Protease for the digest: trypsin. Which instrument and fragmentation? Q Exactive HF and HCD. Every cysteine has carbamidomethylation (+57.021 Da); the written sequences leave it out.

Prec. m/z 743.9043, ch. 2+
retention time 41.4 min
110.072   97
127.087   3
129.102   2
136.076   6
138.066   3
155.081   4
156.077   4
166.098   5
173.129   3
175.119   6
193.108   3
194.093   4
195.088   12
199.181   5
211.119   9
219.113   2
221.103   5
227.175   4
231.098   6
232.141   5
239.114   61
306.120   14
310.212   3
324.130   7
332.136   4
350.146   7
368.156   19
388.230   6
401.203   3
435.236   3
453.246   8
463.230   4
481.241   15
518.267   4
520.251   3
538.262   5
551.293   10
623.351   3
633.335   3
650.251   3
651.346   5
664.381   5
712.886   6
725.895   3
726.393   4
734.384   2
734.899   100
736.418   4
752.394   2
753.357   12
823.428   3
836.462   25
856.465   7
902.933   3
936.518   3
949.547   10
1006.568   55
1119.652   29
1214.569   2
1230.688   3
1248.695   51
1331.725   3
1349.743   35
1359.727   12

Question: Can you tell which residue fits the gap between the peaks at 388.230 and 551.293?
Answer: The peaks are 163.063 apart, matching tyrosine (Y) with residue mass 163.063.

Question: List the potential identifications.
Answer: HTEIGLTAIYGVGR
Confidence in the match: 0.99

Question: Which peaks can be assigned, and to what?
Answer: 175.119 is y1, 232.141 is y2, 388.230 is y4, 551.293 is y5, 664.381 is y6, 836.462 is y8, 949.547 is y9, 1006.568 is y10, 1119.652 is y11, 1248.695 is y12, 1349.743 is y13, 239.114 is b2, 368.156 is b3, 481.241 is b4, 538.262 is b5, 651.346 is b6, 752.394 is b7, 823.428 is b8, 936.518 is b9, 1230.688 is y12-18, 1331.725 is y13-18, 221.103 is b2-18, 350.146 is b3-18, 463.230 is b4-18, 520.251 is b5-18, 633.335 is b6-18, 734.384 is b7-18, 211.119 is a2, 453.246 is a4, 623.351 is a6, 734.899 is prec-18^2, 231.098 is internal TE, 401.203 is internal TEIG, 110.072 is imm H, 136.076 is imm Y

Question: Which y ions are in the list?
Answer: y1, y2, y4, y5, y6, y8, y9, y10, y11, y12 and y13.

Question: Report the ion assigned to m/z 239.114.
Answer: m/z 239.114 is identified as b2, representing the first 2 residues (HT), charge 1+.

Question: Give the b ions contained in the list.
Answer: b2, b3, b4, b5, b6, b7, b8 and b9.